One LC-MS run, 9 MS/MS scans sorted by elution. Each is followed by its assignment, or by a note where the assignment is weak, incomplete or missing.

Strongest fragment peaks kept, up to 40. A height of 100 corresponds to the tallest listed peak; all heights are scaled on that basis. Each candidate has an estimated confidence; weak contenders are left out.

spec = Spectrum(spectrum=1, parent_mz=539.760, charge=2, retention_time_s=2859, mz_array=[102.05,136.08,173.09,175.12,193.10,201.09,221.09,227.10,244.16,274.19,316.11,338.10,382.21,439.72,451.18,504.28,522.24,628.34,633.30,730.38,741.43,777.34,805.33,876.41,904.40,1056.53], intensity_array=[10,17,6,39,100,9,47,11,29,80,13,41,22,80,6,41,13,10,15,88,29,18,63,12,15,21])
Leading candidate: AEDIPQEVR with a sodium ion in place of a proton (+21.982 Da); the site is not settled
Estimated probability: 0.90
Not ruled out: none in contention
Ions assigned:
| m/z | ion |
|---|---|
| 102.05 | imm E |
| 175.12 | y(1) |
| 274.19 | y(2) |
| 338.10 | b(3) |
| 451.18 | b(4) |
| 628.34 | y(5) |
| 741.43 | y(6) |
| 777.34 | a(7) |
| 805.33 | b(7) |
| 876.41 | a(8) |
| 904.40 | b(8) |

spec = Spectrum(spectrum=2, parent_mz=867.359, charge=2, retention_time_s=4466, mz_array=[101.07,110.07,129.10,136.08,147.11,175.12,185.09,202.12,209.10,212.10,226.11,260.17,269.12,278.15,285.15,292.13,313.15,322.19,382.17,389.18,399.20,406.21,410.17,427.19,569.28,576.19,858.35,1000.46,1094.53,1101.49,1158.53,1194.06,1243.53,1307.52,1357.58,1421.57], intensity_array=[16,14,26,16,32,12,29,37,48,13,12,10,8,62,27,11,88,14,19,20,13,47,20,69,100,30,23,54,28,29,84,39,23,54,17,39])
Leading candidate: (+26)-TGQNC(mmts)GTGM(ox)NIYQMK
Estimated probability: 0.85
Not ruled out: none in contention
Monoisotopic mass: 1732.7041 Da; Residues whose order the peaks leave open: T1-G2, G6-T7, G8-I11, M14-K15
Ions assigned:
| m/z | ion |
|---|---|
| 101.07 | imm Q |
| 129.10 | y(1)-18 |
| 185.09 | b(2) |
| 278.15 | y(2) |
| 285.15 | a(3) |
| 292.13 | YQ internal |
| 313.15 | b(3) |
| 389.18 | y(3)-17 |
| 399.20 | a(4) |
| 406.21 | y(3) |
| 410.17 | b(4)-17 |
| 427.19 | b(4) |
| 569.28 | y(4) |
| 576.19 | b(5) |
| 858.35 | parent-18(2+) |
| 1000.46 | y(8) |
| 1094.53 | y(10)-64 |
| 1158.53 | y(10) |
| 1243.53 | y(11)-64 |
| 1307.52 | y(11) |
| 1357.58 | y(12)-64 |
| 1421.57 | y(12) |

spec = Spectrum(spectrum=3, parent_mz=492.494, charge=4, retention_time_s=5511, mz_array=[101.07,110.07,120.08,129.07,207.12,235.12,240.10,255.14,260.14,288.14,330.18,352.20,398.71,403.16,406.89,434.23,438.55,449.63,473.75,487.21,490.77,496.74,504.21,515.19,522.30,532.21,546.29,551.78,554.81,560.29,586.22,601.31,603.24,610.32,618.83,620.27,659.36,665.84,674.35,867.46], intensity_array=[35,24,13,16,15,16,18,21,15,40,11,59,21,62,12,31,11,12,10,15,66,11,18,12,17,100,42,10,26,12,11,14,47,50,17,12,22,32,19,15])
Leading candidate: (+26)-FNDEAQQQLAHHGLPHV
Estimated probability: 0.90
Not ruled out: none in contention
Monoisotopic mass: 1965.9446 Da; Protein: Myoglobin-1 (myb-1, G3C8V8); Residues whose order the peaks leave open: F1-N2, G13-L14, H16-V17
Ions assigned:
| m/z | ion |
|---|---|
| 101.07 | imm Q |
| 110.07 | imm H |
| 120.08 | imm F |
| 207.12 | PH-28 internal |
| 235.12 | PH internal |
| 255.14 | y(2) |
| 260.14 | a(2) |
| 288.14 | b(2) |
| 330.18 | y(6)(2+) |
| 352.20 | y(3) |
| 398.71 | y(7)(2+) |
| 403.16 | b(3) |
| 434.23 | y(8)(2+) |
| 490.77 | y(9)(2+) |
| 522.30 | y(5) |
| 532.21 | b(4) |
| 546.29 | y(10)-17(2+) |
| 554.81 | y(10)(2+) |
| 586.22 | b(5)-17 |
| 603.24 | b(5) |
| 610.32 | y(11)-17(2+) |
| 618.83 | y(11)(2+) |
| 659.36 | y(6) |
| 674.35 | y(12)-17(2+) |
| 867.46 | y(8) |

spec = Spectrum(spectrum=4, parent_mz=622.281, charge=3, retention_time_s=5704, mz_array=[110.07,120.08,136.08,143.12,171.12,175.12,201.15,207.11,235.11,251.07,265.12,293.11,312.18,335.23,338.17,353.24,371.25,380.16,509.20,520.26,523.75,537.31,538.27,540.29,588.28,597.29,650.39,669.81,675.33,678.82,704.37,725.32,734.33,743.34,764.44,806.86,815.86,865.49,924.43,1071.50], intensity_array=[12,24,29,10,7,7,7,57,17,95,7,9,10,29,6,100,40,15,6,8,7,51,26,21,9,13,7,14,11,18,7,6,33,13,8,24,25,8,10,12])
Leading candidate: SFYE(-h2o)YFFSHHPEHR
Estimated probability: 0.80
Not ruled out: none in contention
Ions assigned:
| m/z | ion |
|---|---|
| 110.07 | imm H |
| 120.08 | imm F |
| 136.08 | imm Y |
| 175.12 | y(1) |
| 207.11 | a(2) |
| 235.11 | b(2) |
| 312.18 | y(2) |
| 338.17 | y(5)(2+) |
| 380.16 | b(3)-18 |
| 509.20 | b(4) |
| 520.26 | y(4)-18 |
| 523.75 | y(8)(2+) |
| 538.27 | y(4) |
| 588.28 | y(9)-18(2+) |
| 597.29 | y(9)(2+) |
| 669.81 | y(10)-18(2+) |
| 675.33 | y(5) |
| 678.82 | y(10)(2+) |
| 725.32 | y(11)-18(2+) |
| 734.33 | y(11)(2+) |
| 806.86 | y(12)-18(2+) |
| 815.86 | y(12)(2+) |

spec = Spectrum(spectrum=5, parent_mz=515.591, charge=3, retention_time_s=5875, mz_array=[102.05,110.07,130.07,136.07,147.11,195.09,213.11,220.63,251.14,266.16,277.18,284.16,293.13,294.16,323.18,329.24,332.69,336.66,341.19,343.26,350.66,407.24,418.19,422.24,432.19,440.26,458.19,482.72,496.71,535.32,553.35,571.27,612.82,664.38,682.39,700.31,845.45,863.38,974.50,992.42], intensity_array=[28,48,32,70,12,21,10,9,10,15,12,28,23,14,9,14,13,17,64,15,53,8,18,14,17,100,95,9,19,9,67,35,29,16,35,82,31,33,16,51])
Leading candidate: (+26)-MYHIEYEIVGHK
Estimated probability: 0.85
Not ruled out: none in contention
Monoisotopic mass: 1543.7493 Da; Protein: SnoaL-like domain-containing protein (HPBE_LOCUS351, A0A183F2I9); Residues whose order the peaks leave open: M1-Y2, G10-K12
Ions assigned:
| m/z | ion |
|---|---|
| 102.05 | imm E |
| 110.07 | imm H |
| 130.07 | a(1) |
| 136.07 | imm Y |
| 195.09 | GH internal |
| 220.63 | y(4)(2+) |
| 277.18 | y(5)(2+) |
| 293.13 | a(2) |
| 323.18 | y(3)-18 |
| 332.69 | y(6)-18(2+) |
| 341.19 | y(3) |
| 350.66 | b(5)(2+) |
| 432.19 | b(6)(2+) |
| 440.26 | y(4) |
| 458.19 | b(3) |
| 496.71 | b(7)(2+) |
| 553.35 | y(5) |
| 571.27 | b(4) |
| 612.82 | y(10)(2+) |
| 664.38 | y(6)-18 |
| 682.39 | y(6) |
| 700.31 | b(5) |
| 845.45 | y(7) |
| 863.38 | b(6) |
| 992.42 | b(7) |

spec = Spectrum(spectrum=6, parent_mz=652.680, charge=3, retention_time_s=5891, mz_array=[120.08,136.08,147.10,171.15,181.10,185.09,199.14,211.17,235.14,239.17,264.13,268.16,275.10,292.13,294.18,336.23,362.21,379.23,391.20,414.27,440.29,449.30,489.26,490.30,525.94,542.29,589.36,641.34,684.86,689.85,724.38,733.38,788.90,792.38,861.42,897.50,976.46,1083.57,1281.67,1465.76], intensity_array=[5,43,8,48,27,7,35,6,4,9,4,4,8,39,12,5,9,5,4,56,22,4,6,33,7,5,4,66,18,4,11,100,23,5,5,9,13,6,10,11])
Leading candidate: VVYQPSPTWGNHVPVFK picked at isotope +1
Estimated probability: 0.99
Not ruled out: none in contention
Monoisotopic mass: 1954.0101 Da; Residues whose order the peaks leave open: P7-T8, G10-V13, P14-V15, F16-K17
Ions assigned:
| m/z | ion |
|---|---|
| 136.08 | imm Y |
| 171.15 | a(2) |
| 185.09 | PS internal |
| 199.14 | b(2) |
| 264.13 | YQ-28 internal |
| 292.13 | YQ internal |
| 294.18 | y(2) |
| 362.21 | b(3) |
| 391.20 | VYQ internal |
| 490.30 | y(4) |
| 542.29 | y(9)(2+) |
| 641.34 | y(11)(2+) |
| 684.86 | y(12)(2+) |
| 724.38 | y(13)-18(2+) |
| 733.38 | y(13)(2+) |
| 788.90 | y(14)-17(2+) |
| 897.50 | y(8) |
| 1083.57 | y(9) |
| 1281.67 | y(11) |
| 1465.76 | y(13) |

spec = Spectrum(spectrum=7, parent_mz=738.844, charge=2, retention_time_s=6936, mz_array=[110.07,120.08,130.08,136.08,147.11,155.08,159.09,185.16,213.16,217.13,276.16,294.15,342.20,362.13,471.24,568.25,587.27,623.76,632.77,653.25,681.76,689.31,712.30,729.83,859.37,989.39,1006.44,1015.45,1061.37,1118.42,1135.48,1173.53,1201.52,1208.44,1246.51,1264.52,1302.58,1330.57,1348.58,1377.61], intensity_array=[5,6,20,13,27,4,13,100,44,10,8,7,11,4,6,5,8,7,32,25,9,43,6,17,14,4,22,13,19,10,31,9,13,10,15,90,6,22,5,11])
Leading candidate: no confident match

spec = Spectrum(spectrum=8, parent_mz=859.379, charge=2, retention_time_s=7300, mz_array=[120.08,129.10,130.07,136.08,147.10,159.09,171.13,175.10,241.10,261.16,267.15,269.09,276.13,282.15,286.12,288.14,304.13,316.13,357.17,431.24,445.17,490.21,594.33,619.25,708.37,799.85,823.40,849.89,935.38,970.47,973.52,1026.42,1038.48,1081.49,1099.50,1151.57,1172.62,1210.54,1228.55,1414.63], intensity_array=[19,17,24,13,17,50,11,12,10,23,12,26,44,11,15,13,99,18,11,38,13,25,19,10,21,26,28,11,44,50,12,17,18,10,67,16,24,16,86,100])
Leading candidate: TW(ox)WEEFDNYGLNK
Estimated probability: 0.75
Not ruled out: none in contention
Ions assigned:
| m/z | ion |
|---|---|
| 120.08 | imm F |
| 136.08 | imm Y |
| 159.09 | imm W |
| 261.16 | y(2) |
| 276.13 | a(2) |
| 286.12 | b(2)-18 |
| 288.14 | WE-28 internal |
| 304.13 | b(2) |
| 316.13 | WE internal |
| 445.17 | WEE internal |
| 490.21 | b(3) |
| 594.33 | y(5) |
| 619.25 | b(4) |
| 708.37 | y(6) |
| 799.85 | y(12)-18(2+) |
| 823.40 | y(7) |
| 970.47 | y(8) |
| 1081.49 | y(9)-18 |
| 1099.50 | y(9) |
| 1210.54 | y(10)-18 |
| 1228.55 | y(10) |
| 1414.63 | y(11) |

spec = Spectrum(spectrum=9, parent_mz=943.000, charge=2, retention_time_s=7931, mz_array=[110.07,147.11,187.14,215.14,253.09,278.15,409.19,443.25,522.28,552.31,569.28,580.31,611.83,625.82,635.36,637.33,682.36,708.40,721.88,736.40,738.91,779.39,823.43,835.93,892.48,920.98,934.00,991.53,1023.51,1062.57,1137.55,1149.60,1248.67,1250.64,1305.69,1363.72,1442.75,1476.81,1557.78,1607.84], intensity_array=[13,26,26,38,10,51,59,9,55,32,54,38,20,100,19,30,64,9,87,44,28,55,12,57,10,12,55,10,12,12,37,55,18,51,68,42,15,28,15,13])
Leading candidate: TLIDHGVSAENIILMMK
Estimated probability: 0.99
Not ruled out: none in contention
Monoisotopic mass: 1883.9849 Da; Specificity: one end was not made by the enzyme; Residues whose order the peaks leave open: none
Ions assigned:
| m/z | ion |
|---|---|
| 110.07 | imm H |
| 147.11 | y(1) |
| 215.14 | b(2) |
| 253.09 | DH internal |
| 278.15 | y(2) |
| 409.19 | y(3) |
| 443.25 | b(4) |
| 522.28 | y(4) |
| 552.31 | a(5) |
| 569.28 | b(11)(2+) |
| 580.31 | b(5) |
| 625.82 | b(12)(2+) |
| 635.36 | y(5) |
| 637.33 | b(6) |
| 682.36 | b(13)(2+) |
| 708.40 | a(7) |
| 721.88 | y(13)(2+) |
| 736.40 | b(7) |
| 738.91 | b(14)(2+) |
| 779.39 | y(14)(2+) |
| 823.43 | b(8) |
| 835.93 | y(15)(2+) |
| 892.48 | y(16)(2+) |
| 934.00 | parent-18(2+) |
| 991.53 | y(8) |
| 1023.51 | b(10) |
| 1062.57 | y(9) |
| 1137.55 | b(11) |
| 1149.60 | y(10) |
| 1248.67 | y(11) |
| 1250.64 | b(12) |
| 1305.69 | y(12) |
| 1363.72 | b(13) |
| 1442.75 | y(13) |
| 1476.81 | b(14) |
| 1557.78 | y(14) |
| 1607.84 | b(15) |

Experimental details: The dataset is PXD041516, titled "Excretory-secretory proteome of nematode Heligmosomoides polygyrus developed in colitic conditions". The biological source of the sample is Heligmosomoides polygyrus bakeri. L4 larvae collected 6 days post infection, cultured in vitro by sex; excretory-secretory proteins trypsin digested; LC-MS/MS on LTQ Orbitrap Elite (HCD); Mascot search against NCBInr Nematoda. Conditions of this sample: material: excretory-secretory products; time: L4 stage (6 days post infection). The peptides result from digestion with trypsin. Spectra were acquired on LTQ Orbitrap Elite.